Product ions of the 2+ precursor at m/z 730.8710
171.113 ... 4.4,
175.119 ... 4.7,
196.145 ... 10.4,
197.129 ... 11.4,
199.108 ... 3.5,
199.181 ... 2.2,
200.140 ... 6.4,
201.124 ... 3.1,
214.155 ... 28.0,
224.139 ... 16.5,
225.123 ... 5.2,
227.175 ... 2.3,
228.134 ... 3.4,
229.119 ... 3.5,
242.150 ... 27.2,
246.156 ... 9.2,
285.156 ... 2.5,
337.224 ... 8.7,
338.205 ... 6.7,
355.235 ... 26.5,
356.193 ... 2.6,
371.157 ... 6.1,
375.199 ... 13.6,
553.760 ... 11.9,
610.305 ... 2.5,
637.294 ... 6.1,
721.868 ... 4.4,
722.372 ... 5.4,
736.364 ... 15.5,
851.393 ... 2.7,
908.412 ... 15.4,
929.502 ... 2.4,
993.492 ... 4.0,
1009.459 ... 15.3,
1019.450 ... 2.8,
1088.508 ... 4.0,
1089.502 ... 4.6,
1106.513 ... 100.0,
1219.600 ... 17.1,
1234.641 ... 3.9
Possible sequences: {"QLLPTGDVFDEAR": "secure, 99%"}
Molecular formula: C64H101N17O22 | Calculated monoisotopic mass: 1459.7307 Da | Mass error: -2.2 ppm | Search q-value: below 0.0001 | Organism: Bdellovibrio bacteriovorus | Order not fixed by the main ion series: Q1-L2, F9-D10
Fragment matches: [(171.113, "int(PT-CO)"), (175.119, "y1"), (199.108, "int(PT)"), (199.181, "int(LL-CO)"), (214.155, "a2"), (224.139, "b2-H2O"), (225.123, "b2-NH3"), (227.175, "int(LL)"), (242.150, "b2"), (246.156, "y2"), (337.224, "b3-H2O"), (338.205, "b3-NH3"), (355.235, "b3"), (371.157, "int(PTGD)"), (375.199, "y3"), (553.760, "y10++"), (610.305, "y11++"), (637.294, "y5"), (721.868, "precursor-H2O++"), (722.372, "precursor-H2O++ iso1"), (736.364, "y6"), (851.393, "y7"), (908.412, "y8"), (1009.459, "y9"), (1088.508, "y10-H2O"), (1089.502, "y10-H2O iso1"), (1106.513, "y10"), (1219.600, "y11")]

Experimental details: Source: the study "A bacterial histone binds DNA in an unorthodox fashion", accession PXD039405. The study tests whether the histone-fold protein Bd0055 is an abundant chromatin component in the predatory bacterium Bdellovibrio bacteriovorus. Label-free proteomics was done on whole cell extracts of attack-phase cells and on sucrose-gradient fractions (soluble top fraction versus nucleoid fraction) to measure protein abundance and nucleoid enrichment. This deposit holds whole cell extract runs and top-fraction runs, each in duplicate. Recorded for this sample: organism: Bdellovibrio bacteriovorus; material: cells; extract: whole cell extract; method: Q Exactive, HCD, 120 min gradient. The peptides come from proteins digested with trypsin. Fragmentation used: HCD.